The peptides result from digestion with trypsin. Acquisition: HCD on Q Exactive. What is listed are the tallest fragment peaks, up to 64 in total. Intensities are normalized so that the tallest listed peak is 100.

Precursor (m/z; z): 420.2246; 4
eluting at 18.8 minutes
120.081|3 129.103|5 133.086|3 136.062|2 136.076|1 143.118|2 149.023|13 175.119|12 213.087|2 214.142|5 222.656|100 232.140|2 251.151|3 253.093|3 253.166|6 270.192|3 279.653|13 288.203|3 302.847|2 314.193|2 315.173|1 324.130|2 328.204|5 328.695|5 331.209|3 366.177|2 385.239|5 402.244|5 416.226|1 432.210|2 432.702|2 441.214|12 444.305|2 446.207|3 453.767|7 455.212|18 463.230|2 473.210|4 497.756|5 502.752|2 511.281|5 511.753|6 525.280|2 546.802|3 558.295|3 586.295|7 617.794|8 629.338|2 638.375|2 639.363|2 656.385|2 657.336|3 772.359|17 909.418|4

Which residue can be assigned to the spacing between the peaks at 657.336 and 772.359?
The residue matching the gap of 115.023 is aspartate (D), residue mass 115.027.

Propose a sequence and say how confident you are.
SGRDGLADHLPDLRR, 99%

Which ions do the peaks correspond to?
* 175.119 = y1
* 213.087 = internal PD
* 214.142 = y3-NH3++
* 222.656 = y3++
* 251.151 = internal HL
* 253.093 = internal DH
* 270.192 = internal LR
* 302.847 = y7+++
* 314.193 = y2-NH3
* 324.130 = internal ADH
* 328.695 = y5++
* 366.177 = internal DHL
* 385.239 = y6++
* 444.305 = y3
* 446.207 = b9-H2O++
* 453.767 = y7++
* 455.212 = b9++
* 463.230 = internal DHLP
* 473.210 = b5
* 502.752 = b10-H2O++
* 511.281 = y8++
* 511.753 = b10++
* 546.802 = y9++
* 558.295 = a6
* 586.295 = b6
* 617.794 = b12++
* 629.338 = a7
* 638.375 = y5-H2O
* 639.363 = y5-NH3
* 656.385 = y5
* 657.336 = b7
* 772.359 = b8
* 909.418 = b9

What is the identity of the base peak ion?
Peak at m/z 222.656, assigned y3++: the last 3 residues (LRR), charge 2+.